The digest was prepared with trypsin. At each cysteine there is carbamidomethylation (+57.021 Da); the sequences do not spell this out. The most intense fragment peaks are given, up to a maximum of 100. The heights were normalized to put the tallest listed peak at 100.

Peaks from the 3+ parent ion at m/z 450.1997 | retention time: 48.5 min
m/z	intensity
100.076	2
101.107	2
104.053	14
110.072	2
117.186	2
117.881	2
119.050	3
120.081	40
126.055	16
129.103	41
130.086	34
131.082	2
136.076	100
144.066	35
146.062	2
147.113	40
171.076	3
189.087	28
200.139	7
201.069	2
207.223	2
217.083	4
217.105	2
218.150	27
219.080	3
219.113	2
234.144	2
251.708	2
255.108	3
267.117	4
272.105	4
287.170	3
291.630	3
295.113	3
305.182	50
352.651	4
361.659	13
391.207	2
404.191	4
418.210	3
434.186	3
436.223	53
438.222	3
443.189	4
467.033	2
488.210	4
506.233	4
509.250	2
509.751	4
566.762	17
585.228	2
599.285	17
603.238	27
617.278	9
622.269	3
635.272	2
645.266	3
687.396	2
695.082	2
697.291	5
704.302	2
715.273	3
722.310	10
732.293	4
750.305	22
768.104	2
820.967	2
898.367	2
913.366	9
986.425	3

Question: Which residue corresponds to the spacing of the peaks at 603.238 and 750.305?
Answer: The observed gap, 147.067, agrees with the residue mass of phenylalanine (F), 147.068.

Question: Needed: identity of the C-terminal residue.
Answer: Lysine (K)

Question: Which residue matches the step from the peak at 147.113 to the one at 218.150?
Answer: Subtraction gives 71.037, which matches the residue mass of alanine (A) (71.037).

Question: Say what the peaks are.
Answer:
immonium K	101.107
immonium M	104.053
immonium F	120.081
y1-H2O	129.103
y1-NH3	130.086
immonium Y	136.076
y1	147.113
a2	189.087
y2-H2O	200.139
MS-H2O internal	201.069
b2	217.083
y2	218.150
MS internal	219.080
YM-CO internal	267.117
y3-H2O	287.170
y5-NH3++	291.630
YM internal	295.113
y3	305.182
y4-H2O	418.210
y4	436.223
b4	488.210
y8++	509.250
y9++	566.762
b5-H2O	585.228
y5	599.285
b5	603.238
y10++	617.278
a6	722.310
b6-H2O	732.293
b6	750.305
b7	913.366

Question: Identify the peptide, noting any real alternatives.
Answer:
1) DTDRDFYMSAK: 99%

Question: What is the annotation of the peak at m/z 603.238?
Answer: The ion at m/z 603.238 is b5, corresponding to the first 5 residues (DTDRD), charge 1+.

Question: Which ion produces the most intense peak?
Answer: m/z 136.076 is due to immonium Y, that is, the immonium ion of tyrosine.

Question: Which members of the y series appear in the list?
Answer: y1, y2, y3, y4, y5, y8, y9 and y10.

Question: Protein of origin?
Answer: ATP-dependent Clp protease proteolytic subunit (clpP, P56156, Helicobacter pylori), residues 169 to 179.